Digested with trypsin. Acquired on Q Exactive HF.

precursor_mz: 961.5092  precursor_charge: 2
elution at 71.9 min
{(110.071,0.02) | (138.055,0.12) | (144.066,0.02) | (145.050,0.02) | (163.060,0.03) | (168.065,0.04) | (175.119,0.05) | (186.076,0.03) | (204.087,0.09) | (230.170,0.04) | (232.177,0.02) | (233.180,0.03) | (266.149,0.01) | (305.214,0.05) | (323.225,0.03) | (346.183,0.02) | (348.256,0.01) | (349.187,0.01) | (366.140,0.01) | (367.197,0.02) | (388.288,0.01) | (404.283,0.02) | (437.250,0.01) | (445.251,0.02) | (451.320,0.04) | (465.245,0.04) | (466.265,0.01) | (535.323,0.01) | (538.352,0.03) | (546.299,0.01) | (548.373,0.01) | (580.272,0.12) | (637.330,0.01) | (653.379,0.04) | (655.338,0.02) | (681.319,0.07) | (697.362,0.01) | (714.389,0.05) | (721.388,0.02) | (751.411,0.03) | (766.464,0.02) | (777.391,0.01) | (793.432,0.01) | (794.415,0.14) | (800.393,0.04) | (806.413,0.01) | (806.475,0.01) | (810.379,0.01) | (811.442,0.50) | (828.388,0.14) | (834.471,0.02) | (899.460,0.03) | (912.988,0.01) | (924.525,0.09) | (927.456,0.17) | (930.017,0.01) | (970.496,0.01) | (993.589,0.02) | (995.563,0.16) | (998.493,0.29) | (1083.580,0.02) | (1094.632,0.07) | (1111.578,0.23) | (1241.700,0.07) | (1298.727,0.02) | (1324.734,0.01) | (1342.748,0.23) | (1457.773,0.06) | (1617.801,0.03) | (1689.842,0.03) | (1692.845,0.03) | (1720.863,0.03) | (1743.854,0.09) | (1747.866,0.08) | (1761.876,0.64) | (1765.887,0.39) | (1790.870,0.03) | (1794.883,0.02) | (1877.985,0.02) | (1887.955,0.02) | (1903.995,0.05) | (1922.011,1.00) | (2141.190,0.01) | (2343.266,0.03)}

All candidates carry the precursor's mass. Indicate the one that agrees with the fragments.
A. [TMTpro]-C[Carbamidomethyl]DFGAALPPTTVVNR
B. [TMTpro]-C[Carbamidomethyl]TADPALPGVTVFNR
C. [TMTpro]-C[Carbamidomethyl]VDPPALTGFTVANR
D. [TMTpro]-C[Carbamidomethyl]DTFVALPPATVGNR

D, sequence [TMTpro]-C[Carbamidomethyl]DTFVALPPATVGNR. Looking at matched b and y ions, we get 5 for A, 5 for B, 3 for C and 19 for D.

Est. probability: 99%
Ions assigned: 1922.011 [precursor], 811.442 [y8], 998.493 [b6], 1111.578 [b7], 1342.748 [y13], 927.456 [b5], 995.563 [y10], 828.388 [b4], 794.415 [y8-NH3], 580.272 [b2], 924.525 [y9], 1094.632 [y11], 1241.700 [y12], 681.319 [b3], 1457.773 [y14], 714.389 [y7], 175.119 [y1], 305.214 [whole tag], 800.393 [a4], 465.245 [b1], 899.460 [a5], 1083.580 [a7], 367.197 [int(PPAT)], 445.251 [y4], 346.183 [y3], 1324.734 [y13-H2O], 970.496 [a6], 793.432 [y8-H2O], 466.265 [int(PPATV)], 349.187 [y7-NH3²⁺], 697.362 [y7-NH3], 546.299 [y5], 437.250 [a1], 810.379 [b4-H2O], 266.149 [int(PPA)]